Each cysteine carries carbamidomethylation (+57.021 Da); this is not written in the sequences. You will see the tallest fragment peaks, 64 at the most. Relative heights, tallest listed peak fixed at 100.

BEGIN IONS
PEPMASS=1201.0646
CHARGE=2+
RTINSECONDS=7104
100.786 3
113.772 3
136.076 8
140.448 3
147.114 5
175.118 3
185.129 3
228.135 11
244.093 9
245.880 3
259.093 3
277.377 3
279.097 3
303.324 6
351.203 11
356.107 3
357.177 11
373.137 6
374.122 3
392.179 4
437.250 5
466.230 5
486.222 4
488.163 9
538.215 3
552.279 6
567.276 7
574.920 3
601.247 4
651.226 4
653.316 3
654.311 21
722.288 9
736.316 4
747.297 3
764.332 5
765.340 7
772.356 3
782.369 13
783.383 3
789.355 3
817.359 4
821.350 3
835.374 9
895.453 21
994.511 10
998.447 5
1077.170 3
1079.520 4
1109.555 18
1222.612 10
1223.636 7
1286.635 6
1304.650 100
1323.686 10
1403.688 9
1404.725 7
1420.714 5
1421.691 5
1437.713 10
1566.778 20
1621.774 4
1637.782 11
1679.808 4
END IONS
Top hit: INEEDYAENTLDVLQSTDGFK
Est. probability: 0.90
Formula: C103H157N25O41
Calculated mass: 2400.0969 Da
Share of listed intensity explained: 51%
Bonds covered: 18 of 20
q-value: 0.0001
Ions assigned: 654.311 -> y6; 895.453 -> y8; 1566.778 -> y14; 1109.555 -> y10; 782.369 -> y7; 357.177 -> b3; 228.135 -> b2; 1637.782 -> y15; 351.203 -> y3; 994.511 -> y9; 1437.713 -> y13; 1222.612 -> y11; 1323.686 -> y12; 244.093 -> NE internal; 488.163 -> NEED internal; 136.076 -> Imm-Y; 765.340 -> y7-NH3; 567.276 -> y5; 373.137 -> NEE internal; 466.230 -> y4; 1420.714 -> y13-NH3; 147.114 -> y1; 601.247 -> b5; 486.222 -> b4; 356.107 -> EED-H2O internal; 259.093 -> EE internal; 747.297 -> b6-NH3; 279.097 -> DY internal; 374.122 -> EED internal
Probable second peptide in the scan: YLDGSGELYVPPSGSVIDDYVR, 2+, precursor 1201.08. Ions: 175.118 -> y1; 392.179 -> b3; 437.250 -> y3; 552.279 -> y4; 998.447 -> b9; 1304.650 -> y12; 1621.774 -> b16

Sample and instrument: The proteins underwent trypsin digestion. Precursors were fragmented using HCD.